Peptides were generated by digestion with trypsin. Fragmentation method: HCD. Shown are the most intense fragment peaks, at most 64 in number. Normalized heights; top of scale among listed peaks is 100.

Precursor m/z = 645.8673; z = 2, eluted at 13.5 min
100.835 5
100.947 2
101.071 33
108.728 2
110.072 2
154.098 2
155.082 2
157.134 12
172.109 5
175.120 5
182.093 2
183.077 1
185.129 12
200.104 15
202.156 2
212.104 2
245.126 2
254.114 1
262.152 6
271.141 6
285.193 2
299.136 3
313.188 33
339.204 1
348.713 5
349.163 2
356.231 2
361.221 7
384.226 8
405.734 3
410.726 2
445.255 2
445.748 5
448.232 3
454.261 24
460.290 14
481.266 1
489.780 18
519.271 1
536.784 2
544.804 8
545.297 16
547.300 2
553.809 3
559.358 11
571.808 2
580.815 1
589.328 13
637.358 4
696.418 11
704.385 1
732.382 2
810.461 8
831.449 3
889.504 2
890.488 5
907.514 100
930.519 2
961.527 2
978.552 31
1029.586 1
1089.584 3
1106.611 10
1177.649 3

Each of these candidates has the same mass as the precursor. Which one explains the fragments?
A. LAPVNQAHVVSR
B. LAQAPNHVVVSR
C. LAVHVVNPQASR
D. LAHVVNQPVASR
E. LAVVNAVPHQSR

B
Per candidate, the matched b and y ions number 12 for A, 24 for B, 8 for C, 8 for D and 8 for E.

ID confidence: near certain
Fragment assignments:
* 907.514 = y8
* 101.071 = Q immonium
* 313.188 = b3
* 978.552 = y9
* 454.261 = y8++
* 489.780 = y9++
* 545.297 = y10-NH3++
* 200.104 = int AQ
* 460.290 = y4
* 589.328 = y11++
* 185.129 = b2
* 157.134 = a2
* 559.358 = y5
* 696.418 = y6
* 1106.611 = y10
* 544.804 = y10-H2O++
* 384.226 = b4
* 810.461 = y7
* 361.221 = y3
* 271.141 = int AQA
* 262.152 = y2
* 445.748 = y8-NH3++
* 348.713 = y6++
* 172.109 = int AQ-CO
* 890.488 = y8-NH3
* 175.120 = y1
* 637.358 = p-NH3++
* 553.809 = y10++
* 1089.584 = y10-NH3
* 448.232 = int PNHV
* 405.734 = y7++
* 1177.649 = y11
* 831.449 = b8
* 445.255 = y8-H2O++
* 547.300 = int PNHVV
* 930.519 = b9
* 110.072 = H immonium
* 285.193 = a3
* 349.163 = int PNH
* 732.382 = b7
* 961.527 = y9-NH3
* 212.104 = int PN
* 356.231 = a4
* 245.126 = y2-NH3
* 889.504 = y8-H2O
* 1029.586 = b10
* 481.266 = y9-NH3++
* 580.815 = y11-NH3++
* 704.385 = a7